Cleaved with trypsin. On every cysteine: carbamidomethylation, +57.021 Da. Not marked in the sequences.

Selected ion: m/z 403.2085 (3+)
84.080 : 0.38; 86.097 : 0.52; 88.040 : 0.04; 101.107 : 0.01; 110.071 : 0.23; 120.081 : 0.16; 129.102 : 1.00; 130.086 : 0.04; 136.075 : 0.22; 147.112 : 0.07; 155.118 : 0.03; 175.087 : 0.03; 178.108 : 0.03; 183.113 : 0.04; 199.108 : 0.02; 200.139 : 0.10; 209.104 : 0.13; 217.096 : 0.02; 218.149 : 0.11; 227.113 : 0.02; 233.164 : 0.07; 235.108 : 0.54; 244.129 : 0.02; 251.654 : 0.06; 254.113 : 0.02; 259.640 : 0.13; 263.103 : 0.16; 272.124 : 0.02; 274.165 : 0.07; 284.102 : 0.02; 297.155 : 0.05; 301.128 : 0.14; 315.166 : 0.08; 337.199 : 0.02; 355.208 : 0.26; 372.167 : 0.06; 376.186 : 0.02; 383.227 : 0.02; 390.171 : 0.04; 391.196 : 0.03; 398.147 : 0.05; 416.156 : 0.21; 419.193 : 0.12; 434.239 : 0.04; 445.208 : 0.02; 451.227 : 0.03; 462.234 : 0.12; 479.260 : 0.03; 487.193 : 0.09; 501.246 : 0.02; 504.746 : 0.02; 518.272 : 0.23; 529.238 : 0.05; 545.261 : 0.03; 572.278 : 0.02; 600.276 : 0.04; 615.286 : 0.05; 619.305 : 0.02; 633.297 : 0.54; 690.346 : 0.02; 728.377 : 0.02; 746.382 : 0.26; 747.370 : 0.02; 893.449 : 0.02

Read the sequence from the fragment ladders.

For the precursor at m/z 403.2085 in charge state 3+, the neutral mass is 1206.604 Da.

y ladder as read from the C-terminus, with water plus a proton (19.018) as the base:
y1 147.112: +128.094 = K
y2 218.149: +71.037 = A
y3 355.208: +137.059 = H
y4 518.272: +163.064 = Y
y5 633.297: +115.025 = D
y6 746.382: +113.085 = L/I
y7 893.449: +147.067 = F
Taking the last y ion from MH+ leaves 314.16 = a gap consistent with K + W

Series: b; read from: N-terminus; start: a proton (1.007):
b2 200.139: +199.132 = a gap consistent with A + K
b3 315.166: +115.027 = D
b4 462.234: +147.068 = F
b6 690.346: +228.112 = a gap consistent with D + L/I, or E + V, or M + P

These singly charged ions give only part of the sequence: <gap 199.132>DFLDYHAK. I and L are not distinguished.

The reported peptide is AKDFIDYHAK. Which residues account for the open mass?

199.132 = AK (calculated 199.132)
The peptide's calculated mass is 1206.603 Da.

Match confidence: confident, 99%
Fragment annotation: y1-H2O 129.102, int(DF-CO) 235.108, y5 633.297, imm(L/I) 86.097, imm(K-NH3) 84.080, y6 746.382, y3 355.208, imm(H) 110.071, y4 518.272, imm(Y) 136.075, int(DYH) 416.156, int(DF) 263.103, imm(F) 120.081, int(YH) 301.128, y4++ 259.640, int(HA) 209.104, b4 462.234, y2 218.149, b2 200.139, int(DYHA) 487.193, b3 315.166, y1 147.112, int(YHA) 372.167, int(IDYH) 529.238, y5-H2O 615.286, b3-H2O 297.155, b2-NH3 183.113, y1-NH3 130.086, a4 434.239, imm(D) 88.040, int(KDF) 391.196, y3++ 178.108, int(KD) 244.129, b6 690.346, y7 893.449, y6-H2O 728.377, int(DFI) 376.186, y4-NH3 501.246, y8++ 504.746, b4-NH3 445.208, y3-H2O 337.199, imm(K) 101.107